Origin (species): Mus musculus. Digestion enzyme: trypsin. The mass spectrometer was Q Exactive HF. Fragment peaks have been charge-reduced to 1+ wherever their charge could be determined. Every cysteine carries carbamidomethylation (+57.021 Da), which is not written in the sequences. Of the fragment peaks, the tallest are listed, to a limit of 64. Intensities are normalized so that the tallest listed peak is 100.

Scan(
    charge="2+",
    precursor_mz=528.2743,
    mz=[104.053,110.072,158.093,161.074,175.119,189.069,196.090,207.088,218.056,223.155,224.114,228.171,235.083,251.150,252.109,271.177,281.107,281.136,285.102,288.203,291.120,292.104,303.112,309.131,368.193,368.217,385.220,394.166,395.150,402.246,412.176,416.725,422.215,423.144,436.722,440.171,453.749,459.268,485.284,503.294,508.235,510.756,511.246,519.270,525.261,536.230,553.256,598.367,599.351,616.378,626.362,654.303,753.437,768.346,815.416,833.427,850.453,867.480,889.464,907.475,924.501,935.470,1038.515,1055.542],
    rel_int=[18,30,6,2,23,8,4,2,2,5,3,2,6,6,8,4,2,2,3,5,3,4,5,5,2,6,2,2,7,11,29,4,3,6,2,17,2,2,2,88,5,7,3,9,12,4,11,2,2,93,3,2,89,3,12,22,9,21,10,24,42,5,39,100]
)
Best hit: MGNHLTNLR
Certainty: secure
Formula: C43H74N16O13S; Theoretical neutral mass: 1054.5342 Da; Share of listed intensity explained: 83%; Observed mass: 1054.534 Da; Stretches of unproven order: none
Interpreted peaks:
  104.053 immonium M
  110.072 immonium H
  158.093 y1-NH3
  161.074 a2
  175.119 y1
  189.069 b2
  223.155 HL-CO internal
  224.114 NH-CO internal
  251.150 HL internal
  252.109 NH internal
  271.177 y2-NH3
  285.102 b3-H2O
  288.203 y2
  303.112 b3
  309.131 GNH internal
  368.217 y6-H2O 2+
  385.220 y3-NH3
  402.246 y3
  412.176 a4
  422.215 GNHL internal
  423.144 b4-NH3
  440.171 b4
  453.749 y8-H2O 2+
  485.284 y4-H2O
  503.294 y4
  519.270 prec-H2O 2+
  525.261 a5
  536.230 b5-NH3
  553.256 b5
  598.367 y5-H2O
  599.351 y5-NH3
  616.378 y5
  654.303 b6
  753.437 y6
  768.346 b7
  850.453 y7-NH3
  867.480 y7
  907.475 y8-NH3
  924.501 y8
  1055.542 prec